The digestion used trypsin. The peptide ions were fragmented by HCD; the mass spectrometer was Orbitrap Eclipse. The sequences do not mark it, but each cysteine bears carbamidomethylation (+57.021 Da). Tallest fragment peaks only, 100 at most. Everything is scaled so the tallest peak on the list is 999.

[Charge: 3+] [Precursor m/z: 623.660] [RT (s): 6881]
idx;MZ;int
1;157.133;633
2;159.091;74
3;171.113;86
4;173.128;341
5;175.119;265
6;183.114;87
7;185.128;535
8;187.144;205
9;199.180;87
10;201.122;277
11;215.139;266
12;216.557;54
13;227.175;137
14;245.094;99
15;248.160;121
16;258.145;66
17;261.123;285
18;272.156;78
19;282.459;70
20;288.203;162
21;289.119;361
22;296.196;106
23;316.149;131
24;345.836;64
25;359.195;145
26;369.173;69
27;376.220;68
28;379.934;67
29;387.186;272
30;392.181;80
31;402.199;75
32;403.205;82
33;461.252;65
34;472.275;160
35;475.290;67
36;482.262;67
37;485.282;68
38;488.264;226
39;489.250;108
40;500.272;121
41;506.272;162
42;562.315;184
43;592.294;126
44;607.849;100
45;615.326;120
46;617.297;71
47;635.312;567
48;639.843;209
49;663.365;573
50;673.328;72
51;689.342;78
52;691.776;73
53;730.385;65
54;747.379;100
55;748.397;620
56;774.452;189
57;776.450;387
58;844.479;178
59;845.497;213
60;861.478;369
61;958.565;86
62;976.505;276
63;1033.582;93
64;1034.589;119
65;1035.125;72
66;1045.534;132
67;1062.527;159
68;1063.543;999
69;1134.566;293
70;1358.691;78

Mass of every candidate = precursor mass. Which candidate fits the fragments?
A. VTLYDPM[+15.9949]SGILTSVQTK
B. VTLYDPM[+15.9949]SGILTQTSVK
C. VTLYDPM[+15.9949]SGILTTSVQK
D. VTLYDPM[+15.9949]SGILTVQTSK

A

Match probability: 99%
Interpreted peaks: 173.128 -> a2, 183.114 -> b2-H2O, 201.122 -> b2, 248.160 -> y2, 258.145 -> SGI internal, 296.196 -> b3-H2O, 359.195 -> y3-NH3, 376.220 -> y3, 392.181 -> LYD internal, 475.290 -> y4, 562.315 -> y5, 592.294 -> b5, 663.365 -> y6, 689.342 -> b6, 776.450 -> y7, 1033.582 -> y10, 1034.589 -> y10 isotope